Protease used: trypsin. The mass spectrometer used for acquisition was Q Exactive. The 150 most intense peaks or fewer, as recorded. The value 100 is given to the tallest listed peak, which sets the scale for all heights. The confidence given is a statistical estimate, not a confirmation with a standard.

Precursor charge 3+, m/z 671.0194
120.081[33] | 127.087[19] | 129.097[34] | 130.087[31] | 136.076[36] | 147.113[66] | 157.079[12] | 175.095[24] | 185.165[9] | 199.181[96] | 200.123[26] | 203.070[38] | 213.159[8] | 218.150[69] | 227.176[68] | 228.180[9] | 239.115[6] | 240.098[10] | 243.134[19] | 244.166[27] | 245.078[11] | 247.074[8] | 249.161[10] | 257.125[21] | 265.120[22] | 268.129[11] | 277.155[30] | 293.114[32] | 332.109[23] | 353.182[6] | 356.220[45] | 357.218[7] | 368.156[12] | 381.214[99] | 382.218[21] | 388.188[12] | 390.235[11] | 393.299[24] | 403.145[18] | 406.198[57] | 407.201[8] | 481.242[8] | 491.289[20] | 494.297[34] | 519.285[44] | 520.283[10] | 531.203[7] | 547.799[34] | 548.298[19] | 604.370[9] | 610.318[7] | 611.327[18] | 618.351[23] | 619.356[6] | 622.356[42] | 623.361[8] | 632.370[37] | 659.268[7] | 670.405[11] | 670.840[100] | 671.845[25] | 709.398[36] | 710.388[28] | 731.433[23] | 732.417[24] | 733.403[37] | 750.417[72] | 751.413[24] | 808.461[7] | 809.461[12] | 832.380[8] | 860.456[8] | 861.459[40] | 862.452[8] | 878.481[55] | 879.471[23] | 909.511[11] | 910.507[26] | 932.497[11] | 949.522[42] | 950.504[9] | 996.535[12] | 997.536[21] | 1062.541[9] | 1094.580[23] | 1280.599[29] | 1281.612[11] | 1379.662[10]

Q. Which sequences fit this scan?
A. LLEYLVSDEAQQQIYAK
Reliability: 0.99
Also possible: none in contention

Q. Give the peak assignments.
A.
130.087  y1-NH3
136.076  immonium Y
147.113  y1
185.165  int LV-CO
199.181  a2
213.159  int LV
218.150  y2
227.176  b2
228.180  b2+i
243.134  int LE
245.078  int DE
249.161  int YL-CO
257.125  int QQ
265.120  int EY-CO
277.155  int YL
293.114  int EY
332.109  int SDE
356.220  b3
381.214  y3
382.218  y3+i
388.188  int LEY-H2O
403.145  int SDEA
406.198  int LEY
407.201  int LEY+i
491.289  a4
494.297  y4
519.285  b4
520.283  b4+i
604.370  a5
622.356  y5
623.361  y5+i
632.370  b5
731.433  b6
733.403  y6-NH3
750.417  y6
861.459  y7-NH3
878.481  y7
932.497  y8-NH3
949.522  y8
1062.541  b9
1280.599  y11
1281.612  y11+i
1379.662  y12